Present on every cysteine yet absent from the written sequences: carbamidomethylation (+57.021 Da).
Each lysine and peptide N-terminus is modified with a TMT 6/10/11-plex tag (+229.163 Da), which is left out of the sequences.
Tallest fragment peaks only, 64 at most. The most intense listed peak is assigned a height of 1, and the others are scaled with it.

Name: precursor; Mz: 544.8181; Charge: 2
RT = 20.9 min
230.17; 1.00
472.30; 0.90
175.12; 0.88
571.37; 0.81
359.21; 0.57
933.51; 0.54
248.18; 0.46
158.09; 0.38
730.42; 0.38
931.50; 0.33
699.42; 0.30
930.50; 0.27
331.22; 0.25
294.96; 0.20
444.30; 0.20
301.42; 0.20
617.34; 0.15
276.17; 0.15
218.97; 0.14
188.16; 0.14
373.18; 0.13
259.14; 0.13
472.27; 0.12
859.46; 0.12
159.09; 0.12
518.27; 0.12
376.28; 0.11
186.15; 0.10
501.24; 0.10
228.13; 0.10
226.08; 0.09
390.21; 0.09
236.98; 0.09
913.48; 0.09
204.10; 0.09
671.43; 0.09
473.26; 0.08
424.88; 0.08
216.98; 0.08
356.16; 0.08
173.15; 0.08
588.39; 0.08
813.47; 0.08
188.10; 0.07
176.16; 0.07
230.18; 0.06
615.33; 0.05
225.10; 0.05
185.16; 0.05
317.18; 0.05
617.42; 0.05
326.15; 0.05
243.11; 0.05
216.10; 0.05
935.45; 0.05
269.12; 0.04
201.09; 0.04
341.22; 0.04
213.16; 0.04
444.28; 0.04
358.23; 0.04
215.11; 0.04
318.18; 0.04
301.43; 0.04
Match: ELVQNTR
Est. probability: 0.99
PTMs: only the fixed ones
Molecular formula: C43[13C]4H82N13[15N]O15
Share of listed intensity explained: 62%
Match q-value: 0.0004
From protein: Cilia- and flagella-associated protein 53 (Cfap53, Q9D439)
Protein positions: 225-231
Organism: Mus musculus
Precursor neutral mass: 1087.622 Da
Order not fixed by the main ion series: none
Peaks accounted for:
158.09 → y(1)-NH3
175.12 → y(1)
185.16 → internal LV-CO
188.10 → internal NT-CO
213.16 → internal LV
215.11 → internal QN-CO
216.10 → internal NT
228.13 → internal VQ
230.17 → intact tag
243.11 → internal QN
259.14 → y(2)-NH3
276.17 → y(2)
331.22 → a(1)
341.22 → internal LVQ
359.21 → b(1)
373.18 → y(3)-NH3
390.21 → y(3)
444.30 → a(2)
472.30 → b(2)
501.24 → y(4)-NH3
518.27 → y(4)
571.37 → b(3)
617.34 → y(5)
671.43 → a(4)
699.42 → b(4)
730.42 → y(6)
813.47 → b(5)

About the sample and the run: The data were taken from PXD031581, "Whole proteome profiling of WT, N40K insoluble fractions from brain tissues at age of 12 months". This one is from Mus musculus. Experimental condition: run type: fraction series; material: hippocampus; time: 12 months of age; extract: RIPA-insoluble fraction (8 M urea, 2% SDS); tmt mix: wild type and N40K transgenic; fraction: 34. Cleavage enzyme: trypsin. For these measurements the instrument was Q Exactive HF and fragmentation was done by HCD.